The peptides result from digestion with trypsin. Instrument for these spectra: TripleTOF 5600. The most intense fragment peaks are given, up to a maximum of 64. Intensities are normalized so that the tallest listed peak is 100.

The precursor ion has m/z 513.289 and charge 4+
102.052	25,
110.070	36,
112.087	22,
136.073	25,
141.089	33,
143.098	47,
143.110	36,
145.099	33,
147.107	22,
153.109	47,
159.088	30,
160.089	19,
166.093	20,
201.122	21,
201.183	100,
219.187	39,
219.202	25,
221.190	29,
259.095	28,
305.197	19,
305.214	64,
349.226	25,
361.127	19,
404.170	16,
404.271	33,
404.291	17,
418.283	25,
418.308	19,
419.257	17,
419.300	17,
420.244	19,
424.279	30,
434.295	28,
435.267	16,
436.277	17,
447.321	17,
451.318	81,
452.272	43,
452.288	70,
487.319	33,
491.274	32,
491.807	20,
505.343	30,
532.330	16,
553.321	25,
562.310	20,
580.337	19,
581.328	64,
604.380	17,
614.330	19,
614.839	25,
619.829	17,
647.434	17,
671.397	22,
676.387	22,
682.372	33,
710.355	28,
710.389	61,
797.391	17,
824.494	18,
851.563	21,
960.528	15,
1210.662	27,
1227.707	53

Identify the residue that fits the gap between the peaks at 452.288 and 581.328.
The spacing of 129.040 matches glutamate (E), whose residue mass is 129.043.

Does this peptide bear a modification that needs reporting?
Yes. The peptide carries the following: an iTRAQ 8-plex tag on the N-terminus and an iTRAQ 8-plex tag on K11.

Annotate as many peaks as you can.
y1 451.318
y4++ 434.295
y5++ 491.807
y7 1227.707
b1 452.288
b2 581.328
b3 710.355
y7-NH3 1210.662
a1 424.279
a2 553.321
a3 682.372
immonium R-NH3 112.087
tag ion 305.214

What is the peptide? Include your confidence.
1) (+304.21)-FEELNMDLFRK(+304.21) | 99%

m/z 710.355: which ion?
m/z 710.355 is due to b3, that is, the first 3 residues (FEE), charge 1+.

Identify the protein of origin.
Heat shock protein 70 family protein (HSP71.8, A0A445BQM2), residues 311 to 321 (not unique: other genes encoding it, 11).

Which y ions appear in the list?
y1, y4, y5 and y7.